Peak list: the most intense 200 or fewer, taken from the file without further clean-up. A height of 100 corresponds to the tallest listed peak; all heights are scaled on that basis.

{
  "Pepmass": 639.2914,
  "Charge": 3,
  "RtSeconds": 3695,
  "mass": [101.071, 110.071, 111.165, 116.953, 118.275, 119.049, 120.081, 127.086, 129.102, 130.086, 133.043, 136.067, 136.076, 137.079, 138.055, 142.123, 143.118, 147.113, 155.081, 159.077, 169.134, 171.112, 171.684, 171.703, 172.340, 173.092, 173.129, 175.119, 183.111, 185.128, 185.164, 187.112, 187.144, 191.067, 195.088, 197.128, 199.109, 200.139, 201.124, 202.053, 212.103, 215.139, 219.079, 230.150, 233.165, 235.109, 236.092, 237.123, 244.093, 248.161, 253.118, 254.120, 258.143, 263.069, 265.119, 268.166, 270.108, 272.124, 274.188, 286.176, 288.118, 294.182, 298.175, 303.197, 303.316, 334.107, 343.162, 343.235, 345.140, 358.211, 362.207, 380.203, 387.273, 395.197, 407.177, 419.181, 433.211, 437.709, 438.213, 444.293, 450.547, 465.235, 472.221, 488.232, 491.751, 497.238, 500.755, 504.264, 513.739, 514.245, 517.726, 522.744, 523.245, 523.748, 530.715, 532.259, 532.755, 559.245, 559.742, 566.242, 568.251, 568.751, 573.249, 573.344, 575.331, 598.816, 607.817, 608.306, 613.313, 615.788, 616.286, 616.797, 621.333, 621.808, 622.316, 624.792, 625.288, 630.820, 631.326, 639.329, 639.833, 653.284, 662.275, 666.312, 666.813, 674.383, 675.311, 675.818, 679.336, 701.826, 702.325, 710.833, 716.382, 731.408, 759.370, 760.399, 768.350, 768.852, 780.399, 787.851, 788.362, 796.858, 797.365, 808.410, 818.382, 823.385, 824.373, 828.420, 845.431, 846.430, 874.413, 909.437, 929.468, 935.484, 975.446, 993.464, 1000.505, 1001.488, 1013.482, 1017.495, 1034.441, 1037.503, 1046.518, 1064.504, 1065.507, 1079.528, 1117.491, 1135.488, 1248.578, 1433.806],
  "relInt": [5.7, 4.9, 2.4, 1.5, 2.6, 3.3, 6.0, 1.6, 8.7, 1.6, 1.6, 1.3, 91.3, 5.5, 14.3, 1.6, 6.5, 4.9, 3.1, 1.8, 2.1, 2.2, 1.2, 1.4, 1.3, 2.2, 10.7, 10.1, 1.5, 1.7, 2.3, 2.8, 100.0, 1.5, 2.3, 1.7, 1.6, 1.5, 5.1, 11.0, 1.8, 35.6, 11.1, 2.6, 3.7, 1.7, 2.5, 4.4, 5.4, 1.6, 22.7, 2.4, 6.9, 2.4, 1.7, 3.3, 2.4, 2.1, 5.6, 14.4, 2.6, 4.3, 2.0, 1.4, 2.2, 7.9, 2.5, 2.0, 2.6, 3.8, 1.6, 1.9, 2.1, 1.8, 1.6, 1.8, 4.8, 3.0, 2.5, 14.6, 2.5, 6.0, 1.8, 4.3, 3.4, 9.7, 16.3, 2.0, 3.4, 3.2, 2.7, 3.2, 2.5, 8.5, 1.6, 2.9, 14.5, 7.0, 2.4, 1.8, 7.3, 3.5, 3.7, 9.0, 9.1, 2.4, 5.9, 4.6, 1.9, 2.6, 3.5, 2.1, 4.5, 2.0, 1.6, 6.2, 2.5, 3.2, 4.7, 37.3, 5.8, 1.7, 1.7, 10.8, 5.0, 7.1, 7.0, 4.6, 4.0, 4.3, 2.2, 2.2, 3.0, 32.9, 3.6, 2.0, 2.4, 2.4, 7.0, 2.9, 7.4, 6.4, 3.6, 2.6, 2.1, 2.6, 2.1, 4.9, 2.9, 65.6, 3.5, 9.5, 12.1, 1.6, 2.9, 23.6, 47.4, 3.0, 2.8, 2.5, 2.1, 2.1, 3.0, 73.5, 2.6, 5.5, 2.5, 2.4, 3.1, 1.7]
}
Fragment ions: 136.076 is immonium Y; 253.118 is y_2+; 286.176 is int LTA; 666.312 is b_12-H2O++; 568.251 is b_10++; 559.245 is b_10-H2O++; 675.311 is b_12++; 796.858 is b_15++; 624.792 is b_11++; 101.071 is immonium Q; 137.079 is immonium Y M+1; 244.093 is int ADG; 666.813 is b_12-H2O++ M+1; 110.071 is immonium H; 631.326 is b_6+; 675.818 is b_12++ M+1; 701.826 is b_13-H2O++; 797.365 is b_15++ M+1; 874.413 is b_8+; 616.286 is b_11-NH3++; 568.751 is b_10++ M+1; 268.166 is int LTA-H2O; 1248.578 is b_11+; 437.709 is b_8++; 532.259 is b_5+; 787.851 is b_15-H2O++; 517.726 is b_9++; 288.118 is int TAD; 345.140 is int TADG; 823.385 is b_16-H2O++; 615.788 is b_11-H2O++; 343.162 is int VQD; 438.213 is b_8++ M+1; 625.288 is b_11++ M+1; 1117.491 is b_10-H2O+; 1135.488 is b_10+; 768.350 is b_14++; 559.742 is b_10-H2O++ M+1; 768.852 is b_14++ M+1; 254.120 is y_2+ M+1; 270.108 is int TAD-H2O; 195.088 is b_2+; 710.833 is b_13++; 702.325 is b_13-H2O++ M+1; 1034.441 is b_9+; 504.264 is a_5+; 380.203 is b_7++; 613.313 is b_6-H2O+; 419.181 is b_4+; 235.109 is y_2-H2O+; 133.043 is immonium C(cam)
Peptide call: GHSHIVQDC[Carbamidomethyl]TLTADGAYA (95%)
Chemical formula: C80H122N24O29S
Share of listed intensity explained: 26%
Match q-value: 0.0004
Order not shown by the fragments: G1-H2, S3-H4, Y17-A18

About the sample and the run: The proteins had been digested by trypsin. Peptide fragmentation: HCD.